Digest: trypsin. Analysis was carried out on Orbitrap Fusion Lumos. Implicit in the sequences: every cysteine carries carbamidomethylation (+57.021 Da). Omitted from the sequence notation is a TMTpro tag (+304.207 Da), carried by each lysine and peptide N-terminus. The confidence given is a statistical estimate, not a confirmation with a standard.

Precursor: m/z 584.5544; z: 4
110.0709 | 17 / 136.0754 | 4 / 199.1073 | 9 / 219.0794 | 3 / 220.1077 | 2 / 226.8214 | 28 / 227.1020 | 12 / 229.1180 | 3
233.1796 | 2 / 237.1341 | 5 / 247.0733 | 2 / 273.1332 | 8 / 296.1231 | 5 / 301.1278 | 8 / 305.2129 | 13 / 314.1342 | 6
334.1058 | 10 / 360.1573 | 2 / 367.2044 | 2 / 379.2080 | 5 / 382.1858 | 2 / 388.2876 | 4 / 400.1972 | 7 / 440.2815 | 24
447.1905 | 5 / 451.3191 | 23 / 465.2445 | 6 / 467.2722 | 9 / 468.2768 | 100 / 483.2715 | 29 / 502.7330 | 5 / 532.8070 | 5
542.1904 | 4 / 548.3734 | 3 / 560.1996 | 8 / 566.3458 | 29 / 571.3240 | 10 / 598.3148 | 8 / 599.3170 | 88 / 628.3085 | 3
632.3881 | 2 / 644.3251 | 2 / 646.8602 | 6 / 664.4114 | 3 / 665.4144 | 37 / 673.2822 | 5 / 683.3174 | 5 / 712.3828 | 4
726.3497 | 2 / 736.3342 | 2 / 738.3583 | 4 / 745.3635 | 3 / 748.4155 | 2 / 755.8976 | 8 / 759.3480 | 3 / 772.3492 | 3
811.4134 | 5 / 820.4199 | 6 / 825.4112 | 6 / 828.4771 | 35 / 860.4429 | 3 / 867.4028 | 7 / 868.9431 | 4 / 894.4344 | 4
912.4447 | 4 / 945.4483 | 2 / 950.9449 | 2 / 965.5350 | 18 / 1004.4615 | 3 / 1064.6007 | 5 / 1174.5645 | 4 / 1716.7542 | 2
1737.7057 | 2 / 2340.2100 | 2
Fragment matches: 451.32 is y1 +K; 566.35 is y2 +D; 665.41 is y3 +V; 828.48 is y4 +Y; 965.54 is y5 +H; 483.27 is y5++; 1064.60 is y6 +V; 532.81 is y6++; 646.86 is y8++ +DI; 712.38 is y9++ +M; 755.90 is y10++ +S; 820.42 is y11++ +E; 868.94 is y12++ +P; 468.28 is b1 +Y; 599.32 is b2 +M; 825.41 is b4 +PE; 912.44 is b5 +S; 811.41 is y11-H2O++; 894.43 is b5-H2O; 745.36 is b10-H2O++; 440.28 is a1; 571.32 is a2; 199.11 is internal PE-CO; 219.08 is internal SM; 227.10 is internal PE; 229.12 is internal DI; 237.13 is internal VH; 247.07 is internal MD; 273.13 is internal HY-CO; 296.12 is internal PES-H2O; 301.13 is internal HY; 314.13 is internal PES; 334.11 is internal SMD; 360.16 is internal MDI; 400.20 is internal VHY; 447.19 is internal SMDI; 465.24 is internal DIVH; 560.20 is internal PESMD; 673.28 is internal PESMDI; 110.07 is H immonium; 136.08 is Y immonium; 305.21 is cleaved tag
Best hit: YMPESMDIVHYVDK, 99%
Mods: only the fixed ones; Elemental formula: C93[13C]14H165N19[15N]4O30S2; Monoisotopic mass: 2334.1885 Da; Mass error: -0.0 ppm; Backbone bonds with an ion: 12 of 13; Precursor neutral mass: 2334.188 Da